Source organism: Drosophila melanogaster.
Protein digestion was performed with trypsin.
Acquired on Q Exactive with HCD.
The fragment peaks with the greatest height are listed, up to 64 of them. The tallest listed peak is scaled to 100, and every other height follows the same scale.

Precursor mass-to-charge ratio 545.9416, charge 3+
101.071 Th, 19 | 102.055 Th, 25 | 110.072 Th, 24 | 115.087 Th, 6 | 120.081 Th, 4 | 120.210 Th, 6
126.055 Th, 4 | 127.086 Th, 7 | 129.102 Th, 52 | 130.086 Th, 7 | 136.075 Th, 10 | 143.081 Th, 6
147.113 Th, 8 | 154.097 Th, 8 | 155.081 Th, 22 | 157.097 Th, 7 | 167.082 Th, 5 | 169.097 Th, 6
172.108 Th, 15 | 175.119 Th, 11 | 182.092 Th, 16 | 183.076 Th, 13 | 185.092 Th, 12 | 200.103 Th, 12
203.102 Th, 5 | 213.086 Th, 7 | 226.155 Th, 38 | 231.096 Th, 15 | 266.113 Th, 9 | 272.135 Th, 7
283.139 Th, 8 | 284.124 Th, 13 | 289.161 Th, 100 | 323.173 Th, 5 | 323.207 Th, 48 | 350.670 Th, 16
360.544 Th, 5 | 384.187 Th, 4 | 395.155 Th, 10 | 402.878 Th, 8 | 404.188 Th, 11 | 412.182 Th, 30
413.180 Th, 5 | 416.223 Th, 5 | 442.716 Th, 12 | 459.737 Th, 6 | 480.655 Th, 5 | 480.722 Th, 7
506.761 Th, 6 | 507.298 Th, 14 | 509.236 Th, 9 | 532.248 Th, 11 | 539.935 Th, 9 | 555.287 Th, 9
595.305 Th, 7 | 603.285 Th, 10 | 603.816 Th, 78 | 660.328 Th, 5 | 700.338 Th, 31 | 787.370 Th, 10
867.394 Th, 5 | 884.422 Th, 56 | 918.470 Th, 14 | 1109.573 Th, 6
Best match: QATEPPKPSPAQN(+0.98)NR
Posterior probability: 99%
Monoisotopic mass: 1634.8012 Da | Mass error: +1.1 ppm | Backbone bonds with an ion: 12 of 14 | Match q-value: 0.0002 | Observed mass: 1634.803 Da
Labelled peaks: a1 (101.071) | imm. E (102.055) | PS-CO internal (157.097) | PS-H2O internal (167.082) | PA internal (169.097) | a2 (172.108) | y1 (175.119) | b2-H2O (182.092) | b2-NH3 (183.076) | PS internal (185.092) | b2 (200.103) | TE-CO internal (203.102) | TE-H2O internal (213.086) | PK internal (226.155) | TE internal (231.096) | y2-NH3 (272.135) | b3-H2O (283.139) | b3-NH3 (284.124) | y2 (289.161) | PPK internal (323.207) | y6(2+) (350.670) | SPAQ internal (384.187) | y3 (404.188) | b4-H2O (412.182) | b8-H2O(2+) (416.223) | y8(2+) (442.716) | b9-H2O(2+) (459.737) | y9(2+) (506.761) | b5-H2O (509.236) | y4 (532.248) | prec-H2O(3+) (539.935) | y10(2+) (555.287) | y11-NH3(2+) (595.305) | y5 (603.285) | y11(2+) (603.816) | y6 (700.338) | y7 (787.370) | y8-NH3 (867.394) | y8 (884.422) | b9-H2O (918.470) | y10 (1109.573)